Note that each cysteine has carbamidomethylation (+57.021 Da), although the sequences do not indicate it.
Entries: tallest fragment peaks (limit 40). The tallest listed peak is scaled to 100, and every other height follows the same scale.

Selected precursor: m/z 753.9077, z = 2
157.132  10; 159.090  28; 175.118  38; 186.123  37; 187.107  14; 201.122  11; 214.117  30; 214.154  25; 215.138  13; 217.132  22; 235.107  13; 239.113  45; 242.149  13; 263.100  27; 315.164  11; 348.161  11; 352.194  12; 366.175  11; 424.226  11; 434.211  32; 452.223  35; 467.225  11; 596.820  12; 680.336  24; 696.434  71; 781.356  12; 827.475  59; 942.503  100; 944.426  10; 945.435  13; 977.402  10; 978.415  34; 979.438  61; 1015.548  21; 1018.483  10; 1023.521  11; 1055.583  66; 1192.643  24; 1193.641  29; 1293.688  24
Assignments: 175.12 [y1] | 186.12 [a2] | 201.12 [int. VT] | 214.12 [b2] | 215.14 [int. LT] | 239.11 [int. TH] | 315.16 [b3] | 352.19 [int. THI] | 366.18 [int. HID] | 424.23 [a4] | 434.21 [b4-H2O] | 452.22 [b4] | 596.82 [y10++] | 680.34 [b6] | 696.43 [y6] | 827.48 [y7] | 942.50 [y8] | 1055.58 [y9] | 1192.64 [y10] | 1193.64 [y10 13C] | 1293.69 [y11]
ID: NVTHIDMPLTPLR
ID confidence: confident, 99%
Mods: none
Chemical formula: C66H111N19O19S
Theoretical neutral mass: 1505.8024 Da
Mass error: -1.1 ppm
Matched intensity: 66%
Precursor neutral mass: 1505.801 Da
Residues whose order the peaks leave open: N1-V2, P8-L12

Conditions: Digestion was done with trypsin. The mass spectrometer was Q Exactive.